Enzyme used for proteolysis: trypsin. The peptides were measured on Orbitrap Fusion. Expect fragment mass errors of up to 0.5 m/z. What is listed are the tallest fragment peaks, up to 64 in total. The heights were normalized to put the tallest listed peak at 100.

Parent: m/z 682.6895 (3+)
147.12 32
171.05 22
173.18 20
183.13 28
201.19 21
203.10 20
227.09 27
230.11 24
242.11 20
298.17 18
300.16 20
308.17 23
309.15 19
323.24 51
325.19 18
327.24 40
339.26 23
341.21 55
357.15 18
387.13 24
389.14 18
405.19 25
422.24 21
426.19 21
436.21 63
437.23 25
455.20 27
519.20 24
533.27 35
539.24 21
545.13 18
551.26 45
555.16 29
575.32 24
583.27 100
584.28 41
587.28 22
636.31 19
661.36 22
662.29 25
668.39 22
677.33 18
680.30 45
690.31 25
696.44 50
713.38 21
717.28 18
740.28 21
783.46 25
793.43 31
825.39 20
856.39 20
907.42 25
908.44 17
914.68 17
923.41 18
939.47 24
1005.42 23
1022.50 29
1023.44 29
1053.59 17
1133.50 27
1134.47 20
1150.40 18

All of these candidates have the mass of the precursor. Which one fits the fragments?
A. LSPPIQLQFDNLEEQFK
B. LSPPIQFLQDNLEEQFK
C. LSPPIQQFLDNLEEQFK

B
b and y ions matched: 11 for A, 14 for B and 11 for C.

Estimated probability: 99%
What each peak is: 147.12 [y1], 422.24 [y3], 551.26 [y4], 680.30 [y5], 793.43 [y6], 907.42 [y7], 1022.50 [y8], 923.41 [y15^2+], 201.19 [b2], 298.17 [b3], 636.31 [b6], 783.46 [b7], 405.19 [y3-17], 533.27 [y4-18], 662.29 [y5-18], 1005.42 [y8-17], 1133.50 [y9-17], 183.13 [b2-18], 173.18 [a2], 908.44 [y7 M+1], 1134.47 [y9-17 M+1]